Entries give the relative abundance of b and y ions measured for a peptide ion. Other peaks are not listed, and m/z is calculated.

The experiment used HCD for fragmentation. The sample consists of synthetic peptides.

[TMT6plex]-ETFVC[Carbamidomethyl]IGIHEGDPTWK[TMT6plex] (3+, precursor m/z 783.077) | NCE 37
359.213	10	b1
376.276	41	y1
380.731	1	y4++
460.260	7	b2
562.355	20	y2
599.806	10	y8++
607.329	22	b3
643.842	10	b9++
663.403	10	y3
706.397	36	b4
708.363	8	b10++
736.874	5	b11++
760.456	100	y4
794.387	15	b12++
866.428	37	b5
875.482	5	y5
932.504	19	y6
979.512	12	b6
1036.533	62	b7
1061.547	14	y7
1149.618	25	b8
1198.605	6	y8

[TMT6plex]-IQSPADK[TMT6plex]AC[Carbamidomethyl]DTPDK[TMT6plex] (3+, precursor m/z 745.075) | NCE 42
294.681	1	y3++
343.254	65	b1
376.276	100	y1
471.313	44	b2
491.303	6	y2
558.345	22	b3
588.355	32	y3
599.863	3	b7++
635.382	2	b8++
689.403	22	y4
696.881	4	y8++
726.435	3	b5
772.911	6	b10++
804.430	3	y5
838.440	2	y11++
841.462	18	b6
881.956	1	y12++
929.474	1	b13++
964.461	3	y6
1035.498	3	y7

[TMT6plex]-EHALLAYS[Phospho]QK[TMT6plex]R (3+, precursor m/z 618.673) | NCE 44
175.119	100	y1
248.639	65	b2++
266.692	3	y2++
284.158	58	b3++
330.721	7	y3++
340.700	26	b4++
359.213	75	b1
397.242	7	b5++
432.761	3	b6++
496.272	82	b2
532.377	3	y2
567.309	89	b3
680.393	41	b4
793.477	13	b5
864.514	7	b6

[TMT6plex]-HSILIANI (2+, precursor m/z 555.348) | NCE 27
132.102	6	y1
246.145	58	y2
317.182	25	y3
340.718	83	b4++
367.229	5	b1
397.260	100	b5++
430.266	6	y4
432.779	80	b6++
454.261	6	b2
489.800	55	b7++
543.350	2	y5
567.345	36	b3
680.429	82	b4
793.513	55	b5
864.550	50	b6
978.593	9	b7

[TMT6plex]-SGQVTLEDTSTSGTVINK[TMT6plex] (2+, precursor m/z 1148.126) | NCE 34
317.202	32	b1
374.224	14	b2
376.276	69	y1
490.319	100	y2
502.282	84	b3
601.351	69	b4
603.403	70	y3
803.519	14	y5
815.482	60	b6
860.540	25	y6
944.525	60	b7
947.572	31	y7
1048.620	25	y8
1059.552	91	b8
1135.652	24	y9
1160.600	22	b9
1236.700	59	y10
1247.632	16	b10
1348.679	14	b11
1351.727	21	y11
1480.769	31	y12
1593.853	19	y13
1694.901	16	y14

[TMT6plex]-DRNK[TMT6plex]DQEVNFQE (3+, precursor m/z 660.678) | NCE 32
148.060	8	y1
276.119	5	y2
345.197	5	b1
423.187	3	y3
486.803	2	b4++
544.317	66	b5++
608.346	3	b6++
672.867	31	b7++
722.401	17	b8++
779.423	100	b9++
818.418	5	y11++
852.957	30	b10++
893.400	3	y7
916.986	9	b11++

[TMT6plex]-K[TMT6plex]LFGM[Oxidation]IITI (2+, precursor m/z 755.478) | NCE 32
132.102	1	y1
233.150	16	y2
346.234	2	y3
452.805	3	b4++
526.322	50	b5++
582.864	95	b6++
587.428	5	b1
639.406	100	b7++
689.930	41	b8++
700.512	3	b2
847.581	3	b3
904.602	2	b4
1051.637	4	b5
1164.722	5	b6
1277.806	3	b7